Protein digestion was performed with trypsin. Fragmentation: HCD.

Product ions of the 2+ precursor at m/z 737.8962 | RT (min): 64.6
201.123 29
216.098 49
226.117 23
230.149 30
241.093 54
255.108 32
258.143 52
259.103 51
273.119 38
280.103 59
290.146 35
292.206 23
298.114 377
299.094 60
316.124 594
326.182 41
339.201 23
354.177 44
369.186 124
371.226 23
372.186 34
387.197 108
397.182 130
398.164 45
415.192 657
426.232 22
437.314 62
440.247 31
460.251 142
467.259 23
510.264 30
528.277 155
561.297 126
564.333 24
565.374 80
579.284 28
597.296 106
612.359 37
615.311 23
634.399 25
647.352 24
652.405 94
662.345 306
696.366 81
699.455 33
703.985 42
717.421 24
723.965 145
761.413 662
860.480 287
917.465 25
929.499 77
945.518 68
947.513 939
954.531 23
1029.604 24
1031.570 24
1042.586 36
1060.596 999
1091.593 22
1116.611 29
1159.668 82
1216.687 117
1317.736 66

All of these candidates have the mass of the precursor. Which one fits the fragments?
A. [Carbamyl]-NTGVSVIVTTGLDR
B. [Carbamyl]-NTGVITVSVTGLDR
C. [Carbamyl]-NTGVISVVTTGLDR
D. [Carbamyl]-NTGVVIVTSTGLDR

C

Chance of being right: 0.99
Annotation: y10 at 1060.596; y9 at 947.513; y7 at 761.413; b4 at 415.192; b3 at 316.124; b3-H2O at 298.114; y6 at 662.345; y8 at 860.480; b5 at 528.277; y4 at 460.251; b4-H2O at 397.182; y5 at 561.297; y12 at 1216.687; a4 at 387.197; b6-H2O at 597.296; y11 at 1159.668; b7-H2O at 696.366; y9-H2O at 929.499; y13 at 1317.736; b2-H2O at 241.093; internal TGV at 258.143; b2 at 259.103; b4-NH3 at 398.164; y2-NH3 at 273.119; y10-H2O at 1042.586; y2 at 290.146; b5-H2O at 510.264; internal IS at 201.123; b6 at 615.311; internal TGVI at 371.226